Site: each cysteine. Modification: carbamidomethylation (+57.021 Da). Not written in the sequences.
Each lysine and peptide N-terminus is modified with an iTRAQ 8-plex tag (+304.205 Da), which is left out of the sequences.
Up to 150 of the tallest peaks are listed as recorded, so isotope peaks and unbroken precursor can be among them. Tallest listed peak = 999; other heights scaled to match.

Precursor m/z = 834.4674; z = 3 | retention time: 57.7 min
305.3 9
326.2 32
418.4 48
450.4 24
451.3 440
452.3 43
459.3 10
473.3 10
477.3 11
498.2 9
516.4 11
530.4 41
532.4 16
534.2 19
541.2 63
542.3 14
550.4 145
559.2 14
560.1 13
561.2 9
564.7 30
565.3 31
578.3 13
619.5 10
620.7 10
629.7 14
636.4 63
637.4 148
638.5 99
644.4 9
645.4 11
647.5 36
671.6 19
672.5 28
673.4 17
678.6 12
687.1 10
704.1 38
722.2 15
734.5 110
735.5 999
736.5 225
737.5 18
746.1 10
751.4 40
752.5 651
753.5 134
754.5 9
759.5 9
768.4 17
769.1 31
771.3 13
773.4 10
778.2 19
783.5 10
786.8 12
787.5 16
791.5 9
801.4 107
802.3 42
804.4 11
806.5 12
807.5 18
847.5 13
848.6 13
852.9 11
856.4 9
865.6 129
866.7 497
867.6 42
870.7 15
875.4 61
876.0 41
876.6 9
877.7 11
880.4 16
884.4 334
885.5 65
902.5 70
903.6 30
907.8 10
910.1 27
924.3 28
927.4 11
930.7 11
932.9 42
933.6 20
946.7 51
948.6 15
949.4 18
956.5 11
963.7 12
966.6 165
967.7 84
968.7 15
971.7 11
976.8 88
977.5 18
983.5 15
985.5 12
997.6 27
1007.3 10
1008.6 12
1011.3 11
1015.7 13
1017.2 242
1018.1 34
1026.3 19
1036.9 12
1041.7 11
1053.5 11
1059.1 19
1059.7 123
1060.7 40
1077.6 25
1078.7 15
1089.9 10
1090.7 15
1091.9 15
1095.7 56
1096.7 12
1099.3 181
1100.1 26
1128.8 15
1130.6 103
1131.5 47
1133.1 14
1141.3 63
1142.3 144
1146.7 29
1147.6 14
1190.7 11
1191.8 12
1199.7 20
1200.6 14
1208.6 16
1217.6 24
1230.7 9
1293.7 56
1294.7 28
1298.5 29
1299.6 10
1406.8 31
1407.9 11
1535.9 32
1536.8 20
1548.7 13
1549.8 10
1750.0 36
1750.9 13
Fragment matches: 451.3 = y1, 550.4 = y2, 637.4 = y3, 752.5 = y4, 865.6 = y5, 966.6 = y6, 1095.7 = y7, 884.4 = y13++, 418.4 = b1, 565.3 = b2, 636.4 = b3, 735.5 = b4, 946.7 = b6, 1059.7 = b7, 1146.7 = b8, 1293.7 = b9, 647.5 = b9++, 1406.8 = b10, 704.1 = b10++, 1535.9 = b11, 1750.0 = b13, 932.9 = b14++, 976.8 = b15++, 734.5 = y4-H2O, 1077.6 = y7-H2O, 866.7 = b13-H2O++, 1017.2 = b16-H2O++, 452.3 = y1 M+1, 736.5 = b4 M+1, 753.5 = y4 M+1, 967.7 = y6 M+1, 1060.7 = b7 M+1, 1078.7 = y7-H2O M+1, 1096.7 = y7 M+1, 1147.6 = b8 M+1, 1294.7 = b9 M+1, 1407.9 = b10 M+1, 1536.8 = b11 M+1, 1750.9 = b13 M+1
Proposed peptides: {"LM(ox)AVPNLSM(ox)LETIDSVK": "99%"}
Modifications: oxidation on M2 and oxidation on M9; Formula: C95[13C]14H189N25[15N]2O34S2; Calculated mass: 2500.3742 Da; Precursor error: +2.5 ppm; Bond coverage: 15 of 16; From protein: Pyridoxal phosphate homeostasis protein (Plpbp, A0ABK0LN13)

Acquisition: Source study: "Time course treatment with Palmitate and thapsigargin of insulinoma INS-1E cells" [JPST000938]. In terms of species, the sample is from Rattus rattus. The sample: material: INS-1E insulinoma cells; strain: INS-1E. The protease here was trypsin. Mass spectrometer LTQ Orbitrap Velos, fragmentation CID. MS2 resolution: low (0.5 m/z tolerance).